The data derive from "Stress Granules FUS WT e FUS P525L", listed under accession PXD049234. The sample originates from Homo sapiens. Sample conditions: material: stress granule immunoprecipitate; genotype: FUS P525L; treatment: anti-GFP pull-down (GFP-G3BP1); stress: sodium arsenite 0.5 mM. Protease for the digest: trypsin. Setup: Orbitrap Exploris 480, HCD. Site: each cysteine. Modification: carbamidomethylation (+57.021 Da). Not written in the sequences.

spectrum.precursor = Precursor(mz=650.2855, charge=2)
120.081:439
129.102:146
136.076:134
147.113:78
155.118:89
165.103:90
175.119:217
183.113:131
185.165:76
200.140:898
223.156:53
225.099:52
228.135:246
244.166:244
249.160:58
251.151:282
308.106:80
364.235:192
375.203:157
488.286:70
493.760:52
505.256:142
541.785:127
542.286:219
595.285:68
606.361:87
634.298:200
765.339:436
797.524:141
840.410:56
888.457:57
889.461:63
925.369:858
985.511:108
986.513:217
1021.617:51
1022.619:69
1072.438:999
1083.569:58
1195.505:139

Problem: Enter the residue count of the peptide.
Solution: Its length is 10 residues.

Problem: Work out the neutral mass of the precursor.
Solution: 1298.556 Da, which is the difference m/z − 1.00728 multiplied by 2.

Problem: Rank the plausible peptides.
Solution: {"NLFCMECAVR": "99%"}

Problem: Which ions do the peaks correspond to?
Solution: {"1072.44": "y8", "200.14": "a2", "925.37": "y7", "120.08": "F immonium", "765.34": "y6", "228.14": "b2", "175.12": "y1", "634.30": "y5", "375.20": "b3", "505.26": "y4", "308.11": "internal-FC"}

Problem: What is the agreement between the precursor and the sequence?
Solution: That is an error of -0.4 ppm, since the calculated m/z is 650.2858.

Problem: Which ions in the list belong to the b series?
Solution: b2 and b3.